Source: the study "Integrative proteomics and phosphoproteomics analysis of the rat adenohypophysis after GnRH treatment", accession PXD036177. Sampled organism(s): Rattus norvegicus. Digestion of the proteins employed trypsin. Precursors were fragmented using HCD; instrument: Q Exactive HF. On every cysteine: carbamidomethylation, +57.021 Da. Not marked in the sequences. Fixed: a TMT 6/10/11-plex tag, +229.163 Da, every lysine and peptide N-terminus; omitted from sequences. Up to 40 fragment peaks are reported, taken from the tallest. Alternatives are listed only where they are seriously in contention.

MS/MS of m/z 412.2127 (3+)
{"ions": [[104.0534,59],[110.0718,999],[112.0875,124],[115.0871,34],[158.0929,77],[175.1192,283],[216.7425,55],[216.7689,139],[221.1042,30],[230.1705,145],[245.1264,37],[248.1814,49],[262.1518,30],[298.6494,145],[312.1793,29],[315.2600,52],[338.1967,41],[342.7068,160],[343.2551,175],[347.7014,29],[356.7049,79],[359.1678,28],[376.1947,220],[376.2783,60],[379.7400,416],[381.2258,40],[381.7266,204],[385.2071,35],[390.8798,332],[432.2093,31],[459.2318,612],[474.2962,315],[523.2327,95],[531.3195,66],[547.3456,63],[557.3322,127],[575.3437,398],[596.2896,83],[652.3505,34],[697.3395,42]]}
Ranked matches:
1) LMTHM[+15.9949]NSR (99%)
PTMs: oxidation on M5
Theoretical neutral mass: 1233.6161 Da
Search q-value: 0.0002
Stretches of unproven order: none
Peak annotations: 175.1192: y1, 262.1518: y2, 376.1947: y3, 523.2327: y4, 343.2551: b1, 474.2962: b2, 575.3437: b3, 356.7049: b4^2, 158.0929: y1-NH3, 245.1264: y2-NH3, 359.1678: y3-NH3, 459.2318: y4-CH4SO, 596.2896: y5-CH4SO, 697.3395: y6-CH4SO, 557.3322: b3-H2O, 347.7014: b4-H2O^2, 315.2600: a1, 547.3456: a3, 390.8798: prec-CH4SO^3, 104.0534: Imm-M, 110.0718: Imm-H, 112.0875: Imm-R-NH3, 230.1705: intact tag